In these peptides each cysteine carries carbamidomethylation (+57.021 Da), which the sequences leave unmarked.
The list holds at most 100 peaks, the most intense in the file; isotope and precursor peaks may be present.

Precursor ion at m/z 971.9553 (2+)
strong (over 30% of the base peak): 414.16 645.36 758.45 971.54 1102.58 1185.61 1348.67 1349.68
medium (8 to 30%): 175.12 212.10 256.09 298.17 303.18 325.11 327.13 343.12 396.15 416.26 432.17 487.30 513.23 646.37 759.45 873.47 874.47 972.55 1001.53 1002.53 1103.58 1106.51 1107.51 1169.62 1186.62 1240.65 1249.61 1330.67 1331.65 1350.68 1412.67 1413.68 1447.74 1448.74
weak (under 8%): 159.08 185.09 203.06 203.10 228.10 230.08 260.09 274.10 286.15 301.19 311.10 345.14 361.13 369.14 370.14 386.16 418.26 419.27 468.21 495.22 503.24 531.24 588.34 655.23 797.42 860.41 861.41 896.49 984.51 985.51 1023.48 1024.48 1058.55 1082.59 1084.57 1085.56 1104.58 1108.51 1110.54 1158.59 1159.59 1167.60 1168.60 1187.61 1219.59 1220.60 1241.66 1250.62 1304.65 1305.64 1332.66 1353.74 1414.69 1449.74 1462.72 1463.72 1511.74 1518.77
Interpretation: SDGTAVYM[+15.9949]TQDIGTAIQR 99%
Mods: oxidation on M8
Theoretical neutral mass: 1941.9102 Da
Matched intensity: 72%
Backbone bonds with an ion: 16 of 17
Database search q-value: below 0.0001
Observed mass: 1941.896 Da
Residues the ladder does not order: S1-D2
Annotated peaks:
159.08  int. GT
175.12  y1
203.06  b2
256.09  int. DGT-18
260.09  b3
274.10  int. DGT
286.15  y2-17
303.18  y2
311.10  int. YM[+15.9949]
327.13  int. TQD-18
343.12  b4-18
345.14  int. TQD
361.13  b4
414.16  b5-18
416.26  y3
432.17  b5
487.30  y4
503.24  a6
513.23  b6-18
531.24  b6
588.34  y5
645.36  y6
646.37  y6 isotope
758.45  y7
759.45  y7 isotope
873.47  y8
874.47  y8 isotope
984.51  y9-17
985.51  y9-17 isotope
1001.53  y9
1002.53  y9 isotope
1084.57  y10-18
1102.58  y10
1103.58  y10 isotope
1104.58  y10 2nd isotope
1185.61  y11-64
1186.62  y11-64 isotope
1187.61  y11-64 2nd isotope
1249.61  y11
1250.62  y11 isotope
1348.67  y12-64
1349.68  y12-64 isotope
1350.68  y12-64 2nd isotope
1412.67  y12
1413.68  y12 isotope
1414.69  y12 2nd isotope
1447.74  y13-64
1448.74  y13-64 isotope
1449.74  y13-64 2nd isotope
1511.74  y13
1518.77  y14-64

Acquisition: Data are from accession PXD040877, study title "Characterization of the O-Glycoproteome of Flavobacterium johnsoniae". Sample source (organism): Flavobacterium johnsoniae UW101. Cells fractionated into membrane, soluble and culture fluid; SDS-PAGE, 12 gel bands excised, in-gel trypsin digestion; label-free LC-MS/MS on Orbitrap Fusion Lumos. The sample: strain: UW101; material: soluble fraction; extract: SDS-PAGE gel bands, trypsin digest. The peptides result from digestion with trypsin. Tandem mass spectra were obtained on Orbitrap Fusion Lumos.